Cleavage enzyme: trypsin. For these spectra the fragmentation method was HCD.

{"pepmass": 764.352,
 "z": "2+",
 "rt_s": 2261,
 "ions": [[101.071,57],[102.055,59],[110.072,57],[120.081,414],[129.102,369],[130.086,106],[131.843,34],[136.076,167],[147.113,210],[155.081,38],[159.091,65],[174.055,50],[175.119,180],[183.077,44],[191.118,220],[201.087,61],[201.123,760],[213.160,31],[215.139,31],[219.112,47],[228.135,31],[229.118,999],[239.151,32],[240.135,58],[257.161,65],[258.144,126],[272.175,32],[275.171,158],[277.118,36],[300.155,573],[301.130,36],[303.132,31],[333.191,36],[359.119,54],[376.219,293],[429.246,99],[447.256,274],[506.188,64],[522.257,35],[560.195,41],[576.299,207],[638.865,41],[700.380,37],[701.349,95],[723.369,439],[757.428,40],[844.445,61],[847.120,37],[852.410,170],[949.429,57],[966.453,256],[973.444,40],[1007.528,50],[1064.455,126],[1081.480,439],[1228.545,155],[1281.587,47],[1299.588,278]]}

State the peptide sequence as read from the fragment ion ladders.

The precursor is at m/z 764.352, its charge is 2+, and its neutral mass is 1526.689 Da.

We read the y series from the C-terminus, starting from water plus a proton (19.018):
y1 147.113: +128.095 = K
y2 275.171: +128.058 = Q
y3 376.219: +101.048 = T
y4 447.256: +71.037 = A
y5 576.299: +129.043 = E
y6 723.369: +147.070 = F
y7 852.410: +129.041 = E
y8 966.453: +114.043 = N
y9 1081.480: +115.027 = D
y10 1228.545: +147.065 = F
y11 1299.588: +71.043 = A
Beyond the last y ion, up to the whole peptide (MH+): 228.11 = a gap that may be D + L/I, or E + V, or M + P (this step gives no order)

b ladder, read from the N-terminal end, beginning with a proton (1.007):
b2 229.118: +228.111 = a gap that may be D + L/I, or E + V, or M + P (this step gives no order)
b3 300.155: +71.037 = A

From these steps alone: <gap 228.111>AFDNEFEATQK.

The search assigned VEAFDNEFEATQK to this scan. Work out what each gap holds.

VE accounts for the 228.111 gap (calc. 228.111).
Calculated mass 1526.689 Da; observed 1526.689 Da.

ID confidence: 99%
Ions assigned: Imm-Q 101.071; Imm-E 102.055; Imm-F 120.081; y_1-18 129.102; y_1-17 130.086; y_1 147.113; int(EA-18) 183.077; int(AF-28) 191.118; int(EA) 201.087; a_2 201.123; int(AF) 219.112; b_2 229.118; y_2-18 257.161; y_2-17 258.144; y_2 275.171; int(EF) 277.118; b_3 300.155; int(DNE) 359.119; y_3 376.219; y_4-18 429.246; y_4 447.256; int(FDNE) 506.188; y_5 576.299; y_6 723.369; y_7 852.410; y_8-17 949.429; y_8 966.453; y_9-17 1064.455; y_9 1081.480; y_10 1228.545; y_11 1299.588